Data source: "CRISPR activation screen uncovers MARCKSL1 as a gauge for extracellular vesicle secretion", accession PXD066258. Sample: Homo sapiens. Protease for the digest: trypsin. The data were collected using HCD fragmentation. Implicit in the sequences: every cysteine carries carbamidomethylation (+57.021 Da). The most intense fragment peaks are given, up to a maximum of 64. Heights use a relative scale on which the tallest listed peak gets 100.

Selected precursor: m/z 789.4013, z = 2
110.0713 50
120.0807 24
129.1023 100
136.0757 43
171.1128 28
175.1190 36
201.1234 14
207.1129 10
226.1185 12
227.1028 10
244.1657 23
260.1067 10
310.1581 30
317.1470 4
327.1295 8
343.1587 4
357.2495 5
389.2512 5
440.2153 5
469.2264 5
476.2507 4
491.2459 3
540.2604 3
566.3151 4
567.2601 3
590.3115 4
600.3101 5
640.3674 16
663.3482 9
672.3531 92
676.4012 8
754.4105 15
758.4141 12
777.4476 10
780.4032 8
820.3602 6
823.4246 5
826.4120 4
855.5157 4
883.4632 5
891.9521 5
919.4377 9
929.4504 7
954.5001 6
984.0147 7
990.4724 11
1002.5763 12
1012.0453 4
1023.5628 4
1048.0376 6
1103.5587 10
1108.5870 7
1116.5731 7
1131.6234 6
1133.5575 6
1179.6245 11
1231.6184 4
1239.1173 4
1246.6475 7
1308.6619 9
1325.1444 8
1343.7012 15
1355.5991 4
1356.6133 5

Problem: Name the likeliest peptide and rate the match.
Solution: YAPDK(+226.08)TSTVLTR (0.90)

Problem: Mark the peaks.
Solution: y1 = 175.1190; y3 = 389.2512; y6 = 676.4012; y7 = 777.4476; y8 = 1131.6234; y8++ = 566.3151; y9 = 1246.6475; y10 = 1343.7012; y10++ = 672.3531; y10-H2O++ = 663.3482; a2 = 207.1129; precursor-H2O++ = 780.4032; internal PDK(+226.08) = 567.2601; Y immonium = 136.0757

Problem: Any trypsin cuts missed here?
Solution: There are none.

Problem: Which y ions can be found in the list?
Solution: y1, y3, y6, y7, y8, y9 and y10.

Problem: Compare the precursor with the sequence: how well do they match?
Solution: Theory gives m/z 789.4032; the error is then -2.5 ppm.

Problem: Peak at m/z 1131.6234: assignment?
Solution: Identity of m/z 1131.6234: y8 - the last 8 residues (KTSTVLTR), charge 1+.